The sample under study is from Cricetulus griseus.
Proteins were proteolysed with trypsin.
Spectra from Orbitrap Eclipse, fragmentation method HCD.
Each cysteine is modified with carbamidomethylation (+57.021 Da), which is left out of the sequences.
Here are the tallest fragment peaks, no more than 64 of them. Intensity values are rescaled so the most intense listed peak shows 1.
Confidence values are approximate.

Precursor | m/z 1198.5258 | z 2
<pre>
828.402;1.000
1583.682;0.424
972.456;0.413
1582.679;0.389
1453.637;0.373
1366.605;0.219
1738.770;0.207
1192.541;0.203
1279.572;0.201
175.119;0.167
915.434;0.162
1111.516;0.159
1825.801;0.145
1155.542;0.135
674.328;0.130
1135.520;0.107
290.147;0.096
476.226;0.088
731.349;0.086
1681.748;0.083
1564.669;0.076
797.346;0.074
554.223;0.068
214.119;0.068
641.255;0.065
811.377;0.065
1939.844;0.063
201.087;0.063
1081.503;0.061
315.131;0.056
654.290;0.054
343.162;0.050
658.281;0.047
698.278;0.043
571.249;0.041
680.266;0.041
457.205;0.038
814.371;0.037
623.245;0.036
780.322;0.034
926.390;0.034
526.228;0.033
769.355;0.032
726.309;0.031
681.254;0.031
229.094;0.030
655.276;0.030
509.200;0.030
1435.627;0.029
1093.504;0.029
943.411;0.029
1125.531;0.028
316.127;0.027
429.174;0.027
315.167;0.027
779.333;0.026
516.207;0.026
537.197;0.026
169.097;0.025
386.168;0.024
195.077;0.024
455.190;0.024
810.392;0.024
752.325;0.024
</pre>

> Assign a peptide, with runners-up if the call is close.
{"AAAENNSGVESSSGYGSPGPTWDR": "99%"}

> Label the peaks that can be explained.
175.12 y1+, 290.15 y2+, 476.23 y3+, 674.33 y5+, 731.35 y6+, 828.40 y7+, 915.43 y8+, 972.46 y9+, 1135.52 y10+, 1192.54 y11+, 1279.57 y12+, 1366.61 y13+, 1453.64 y14+, 1582.68 y15+, 1681.75 y16+, 1738.77 y17+, 1825.80 y18+, 1939.84 y19+, 214.12 b3+, 343.16 b4+, 457.21 b5+, 571.25 b6+, 658.28 b7+, 814.37 b9+, 943.41 b10+, 810.39 y7-H2O+, 811.38 y7-NH3+, 1435.63 y14-H2O+, 1564.67 y15-H2O+, 554.22 b6-NH3+, 641.26 b7-NH3+, 698.28 b8-NH3+, 797.35 b9-NH3+, 926.39 b10-NH3+, 315.17 a4+, 201.09 int(AE), 229.09 int(NN), 315.13 int(AEN), 316.13 int(NNS), 386.17 int(AAEN), 429.17 int(AENN), 654.29 int(PGPTWD), 1583.68 y15+ M+1

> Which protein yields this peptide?
ATP-dependent RNA helicase A (Dhx9, A0A9J7G2T1), residues 122 to 145.

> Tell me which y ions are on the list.
y1, y2, y3, y5, y6, y7, y8, y9, y10, y11, y12, y13, y14, y15, y16, y17, y18 and y19.